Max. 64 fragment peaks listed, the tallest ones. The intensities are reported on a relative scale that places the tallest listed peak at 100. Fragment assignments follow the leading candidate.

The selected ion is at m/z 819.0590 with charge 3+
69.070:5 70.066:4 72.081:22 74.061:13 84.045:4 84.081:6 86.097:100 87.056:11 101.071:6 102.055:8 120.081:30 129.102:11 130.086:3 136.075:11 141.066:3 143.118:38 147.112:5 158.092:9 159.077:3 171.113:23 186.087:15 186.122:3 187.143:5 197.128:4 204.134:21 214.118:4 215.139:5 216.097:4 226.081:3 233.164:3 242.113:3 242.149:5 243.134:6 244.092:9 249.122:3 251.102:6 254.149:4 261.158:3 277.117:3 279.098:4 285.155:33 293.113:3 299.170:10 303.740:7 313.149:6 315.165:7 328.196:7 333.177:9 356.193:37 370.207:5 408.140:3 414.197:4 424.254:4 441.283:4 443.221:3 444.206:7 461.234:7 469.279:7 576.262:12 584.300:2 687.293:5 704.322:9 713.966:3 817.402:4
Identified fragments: 147.11 is y1, 74.06 is y1²⁺, 204.13 is y2, 333.18 is y3, 461.23 is y4, 576.26 is y5, 704.32 is y6, 817.40 is y7, 171.11 is b2, 285.16 is b3, 356.19 is b4, 469.28 is b5, 584.30 is b6, 129.10 is y1-H2O, 130.09 is y1-NH3, 186.12 is y2-H2O, 315.17 is y3-H2O, 443.22 is y4-H2O, 444.21 is y4-NH3, 687.29 is y6-NH3, 143.12 is a2, 328.20 is a4, 441.28 is a5, 141.07 is int(TG-H2O), 158.09 is int(NA-CO), 159.08 is int(TG), 186.09 is int(NA), 187.14 is int(TI-CO), 197.13 is int(TI-H2O), 214.12 is int(VN), 215.14 is int(TI), 216.10 is int(NT), 226.08 is int(EN-H2O), 233.16 is int(FL-CO), 242.15 is int(LQ), 243.13 is int(IE), 244.09 is int(EN), 249.12 is int(EF-CO), 251.10 is int(DY-CO), 261.16 is int(FL), 277.12 is int(EF), 279.10 is int(DY), 293.11 is int(YE), 299.17 is int(NAI), 408.14 is int(DYE), 414.20 is int(NAID), 72.08 is Imm-V, 84.05 is Imm-E-H2O, 84.08 is Imm-K-NH3, 86.10 is Imm-L/I, 87.06 is Imm-N, 101.07 is Imm-Q, 102.06 is Imm-E, 120.08 is Imm-F, 136.08 is Imm-Y
Proposed sequence: AVNAIDYENTGTIEFLQDQEGK
Chance of being right: 0.99
Elemental formula: C106H163N27O40; Calculated mass: 2454.1551 Da; Error: +0.0 ppm; Intensity explained: 93%; Bonds covered: 12 of 21; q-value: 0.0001; Order taken from the database: A1-V2, Y7-F15

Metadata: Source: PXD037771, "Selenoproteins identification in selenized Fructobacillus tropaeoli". The sample derives from Fructobacillus tropaeoli. Conditions of this sample: strain: CRL 2034; material: cell-free extract; medium: MRSf; time: 24 h growth; extract: size-exclusion chromatography selenium peak fraction, trypsin digest. The sample was digested using trypsin. Fragment spectra were generated by HCD and measured on Q Exactive HF.